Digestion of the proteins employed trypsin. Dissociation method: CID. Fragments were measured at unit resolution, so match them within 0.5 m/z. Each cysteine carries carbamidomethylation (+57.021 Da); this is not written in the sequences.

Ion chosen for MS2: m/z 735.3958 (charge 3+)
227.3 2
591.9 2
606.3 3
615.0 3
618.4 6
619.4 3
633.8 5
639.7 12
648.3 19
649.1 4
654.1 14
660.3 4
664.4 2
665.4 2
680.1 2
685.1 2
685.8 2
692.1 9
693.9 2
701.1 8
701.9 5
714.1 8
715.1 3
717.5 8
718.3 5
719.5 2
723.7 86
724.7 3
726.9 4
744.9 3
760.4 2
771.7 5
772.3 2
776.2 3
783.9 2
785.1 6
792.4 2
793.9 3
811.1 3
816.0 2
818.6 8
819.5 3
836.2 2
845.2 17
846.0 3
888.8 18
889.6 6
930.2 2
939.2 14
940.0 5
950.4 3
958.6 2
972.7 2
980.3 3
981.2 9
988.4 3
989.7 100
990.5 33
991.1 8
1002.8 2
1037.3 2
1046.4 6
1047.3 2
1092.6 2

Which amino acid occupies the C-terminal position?
K, that is, lysine.

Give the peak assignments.
227.3  b2
615.0  y11(2+)
618.4  y6
619.4  y6+i
692.1  y19-H2O(3+) or y19-NH3(3+)
714.1  y13(2+)
717.5  y7
771.7  y14(2+)
793.9  b14(2+)
818.6  y8
819.5  y8+i
845.2  y15(2+)
888.8  y16(2+)
939.2  y17(2+)
958.6  b9-H2O
989.7  y18(2+)
1046.4  y19(2+)

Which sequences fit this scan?
ILTTSFDVVHSWTVPAFGVK (99%)

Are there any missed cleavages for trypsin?
It has none.

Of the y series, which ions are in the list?
y6, y7, y8, y11, y13, y14, y15, y16, y17, y18 and y19.